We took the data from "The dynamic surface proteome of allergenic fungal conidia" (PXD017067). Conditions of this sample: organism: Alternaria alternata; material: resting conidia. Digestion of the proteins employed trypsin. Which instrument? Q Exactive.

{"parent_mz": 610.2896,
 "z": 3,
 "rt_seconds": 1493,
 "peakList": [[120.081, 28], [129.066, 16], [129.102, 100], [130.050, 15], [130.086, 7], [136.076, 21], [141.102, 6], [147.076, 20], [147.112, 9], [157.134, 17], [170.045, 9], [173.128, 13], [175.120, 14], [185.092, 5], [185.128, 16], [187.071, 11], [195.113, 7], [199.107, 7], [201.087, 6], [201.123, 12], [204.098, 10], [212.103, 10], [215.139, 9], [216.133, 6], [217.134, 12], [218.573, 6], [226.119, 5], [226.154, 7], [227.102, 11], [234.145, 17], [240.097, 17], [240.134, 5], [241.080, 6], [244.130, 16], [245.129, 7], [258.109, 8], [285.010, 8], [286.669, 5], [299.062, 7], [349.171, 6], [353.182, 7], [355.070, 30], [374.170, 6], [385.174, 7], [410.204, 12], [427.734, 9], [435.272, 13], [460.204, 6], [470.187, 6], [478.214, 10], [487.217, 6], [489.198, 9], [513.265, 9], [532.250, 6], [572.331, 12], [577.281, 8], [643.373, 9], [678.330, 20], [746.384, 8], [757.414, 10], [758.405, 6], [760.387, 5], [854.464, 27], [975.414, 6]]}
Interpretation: KDDQPFEDPNAHFIR, high, 99%
Chemical formula: C81H117N23O26
Calculated mass: 1827.8540 Da
Precursor error: -3.8 ppm
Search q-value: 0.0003
Precursor neutral mass: 1827.847 Da
Residues the ladder does not order: K1-D2, D3-Q4, P5-D8, F13-I14
Explained peaks: 120.08 = imm F, 854.46 = y7+, 244.13 = b2+, 175.12 = y1+, 435.27 = y3+, 572.33 = y4+, 227.10 = b2-NH3+, 757.41 = y6+, 427.73 = y7++, 643.37 = y5+, 489.20 = internal-PFED, 374.17 = internal-PFE, 975.41 = b8+, 470.19 = b4-NH3+, 216.13 = a2+, 487.22 = b4+, 286.67 = y4++, 226.12 = b2-H2O+